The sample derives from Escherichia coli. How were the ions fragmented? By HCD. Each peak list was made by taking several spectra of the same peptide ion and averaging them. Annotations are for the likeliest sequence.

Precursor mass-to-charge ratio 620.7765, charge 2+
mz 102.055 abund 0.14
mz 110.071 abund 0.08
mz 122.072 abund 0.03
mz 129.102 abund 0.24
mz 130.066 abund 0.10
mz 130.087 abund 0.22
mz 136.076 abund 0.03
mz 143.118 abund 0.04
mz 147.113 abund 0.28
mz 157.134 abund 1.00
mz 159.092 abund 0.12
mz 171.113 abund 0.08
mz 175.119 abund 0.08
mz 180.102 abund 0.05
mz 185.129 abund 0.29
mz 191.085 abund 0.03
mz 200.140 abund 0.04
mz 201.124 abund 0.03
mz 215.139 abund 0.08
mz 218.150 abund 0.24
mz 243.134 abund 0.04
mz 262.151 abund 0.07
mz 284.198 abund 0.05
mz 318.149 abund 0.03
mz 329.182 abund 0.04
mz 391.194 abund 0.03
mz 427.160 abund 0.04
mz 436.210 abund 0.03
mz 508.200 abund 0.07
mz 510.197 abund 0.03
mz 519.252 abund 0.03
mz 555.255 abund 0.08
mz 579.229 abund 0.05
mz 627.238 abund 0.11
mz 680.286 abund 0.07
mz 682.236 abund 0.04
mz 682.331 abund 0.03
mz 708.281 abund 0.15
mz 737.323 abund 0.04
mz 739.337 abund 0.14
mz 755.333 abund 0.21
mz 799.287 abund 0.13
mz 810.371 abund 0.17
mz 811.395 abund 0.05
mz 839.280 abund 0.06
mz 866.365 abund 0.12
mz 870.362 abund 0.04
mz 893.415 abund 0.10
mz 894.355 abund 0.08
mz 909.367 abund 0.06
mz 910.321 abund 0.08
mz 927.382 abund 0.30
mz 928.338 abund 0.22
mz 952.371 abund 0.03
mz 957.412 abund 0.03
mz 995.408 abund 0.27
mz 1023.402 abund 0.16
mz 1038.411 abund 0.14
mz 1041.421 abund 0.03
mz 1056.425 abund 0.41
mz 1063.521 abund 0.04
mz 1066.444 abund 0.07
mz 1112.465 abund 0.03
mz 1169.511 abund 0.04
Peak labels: {"157.134": "a2", "1056.425": "y9", "927.382": "y8", "185.129": "b2", "147.113": "y1", "995.408": "a9", "218.150": "y2", "129.102": "y1-H2O", "130.087": "y1-NH3", "1023.402": "b9", "708.281": "b7", "1038.411": "y9-H2O", "102.055": "Imm-E", "159.092": "Imm-W", "866.365": "a8", "894.355": "b8", "215.139": "internal LE-CO", "680.286": "a7", "508.200": "b5", "909.367": "y8-H2O", "329.182": "y3-H2O", "870.362": "y7", "1169.511": "y10", "200.140": "y2-H2O", "243.134": "internal LE", "201.124": "y2-NH3"}
Ranked matches:
1. ALEGDAEWEAK plus a sodium ion in place of a proton (+21.982 Da), site not determined - near certain